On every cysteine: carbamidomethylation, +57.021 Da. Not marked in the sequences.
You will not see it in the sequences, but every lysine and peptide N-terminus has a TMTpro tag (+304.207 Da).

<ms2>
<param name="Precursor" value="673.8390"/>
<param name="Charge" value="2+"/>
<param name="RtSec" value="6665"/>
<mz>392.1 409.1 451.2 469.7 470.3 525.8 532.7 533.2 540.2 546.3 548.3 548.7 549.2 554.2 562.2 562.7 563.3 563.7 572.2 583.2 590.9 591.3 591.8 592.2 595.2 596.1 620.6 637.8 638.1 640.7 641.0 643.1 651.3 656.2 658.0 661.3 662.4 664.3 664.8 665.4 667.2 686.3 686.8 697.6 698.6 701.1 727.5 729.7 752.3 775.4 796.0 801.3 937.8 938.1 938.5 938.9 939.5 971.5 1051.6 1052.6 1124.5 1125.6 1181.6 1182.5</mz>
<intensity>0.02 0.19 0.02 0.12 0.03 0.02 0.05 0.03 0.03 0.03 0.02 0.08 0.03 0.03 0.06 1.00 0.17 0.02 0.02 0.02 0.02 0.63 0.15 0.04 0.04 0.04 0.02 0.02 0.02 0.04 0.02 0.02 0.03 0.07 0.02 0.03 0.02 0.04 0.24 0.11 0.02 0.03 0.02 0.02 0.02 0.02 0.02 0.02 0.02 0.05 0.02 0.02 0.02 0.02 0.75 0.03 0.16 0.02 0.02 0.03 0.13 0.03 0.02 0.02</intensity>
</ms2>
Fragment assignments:
y3	409.1
y4	572.2
y5	686.3
y6	801.3
b3	546.3
b4	661.3
b5	775.4
b6	938.5
b7	1124.5
b8	1181.6
parent-H2O^2	664.8
b7+i	1125.6
b8+i	1182.5
Rank 1: AGLDNYWGF
Confidence: 99%
Modified residues: only the fixed ones; Elemental formula: C58[13C]7H88N12[15N]2O17; Monoisotopic mass: 1345.6627 Da; Explained intensity: 30%; Cleavages seen: 6 of 8; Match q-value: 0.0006; Order not fixed by the main ion series: A1-L3

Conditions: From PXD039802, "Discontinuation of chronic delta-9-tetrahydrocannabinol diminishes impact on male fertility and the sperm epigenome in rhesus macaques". Material from Macaca mulatta was analysed. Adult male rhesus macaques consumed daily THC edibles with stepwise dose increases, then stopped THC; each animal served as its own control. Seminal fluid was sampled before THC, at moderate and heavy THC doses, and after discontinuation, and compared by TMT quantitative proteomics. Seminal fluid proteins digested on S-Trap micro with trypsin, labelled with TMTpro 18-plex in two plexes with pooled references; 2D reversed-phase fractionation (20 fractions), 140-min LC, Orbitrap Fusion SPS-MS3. The sample: run type: fraction series; material: seminal fluid; mixed conditions: pre-THC, moderate THC, heavy THC and post-discontinuation samples plus pooled reference. Proteolysis was carried out with trypsin. Instrument = Orbitrap Fusion. Fragment m/z values are accurate only to about 0.5.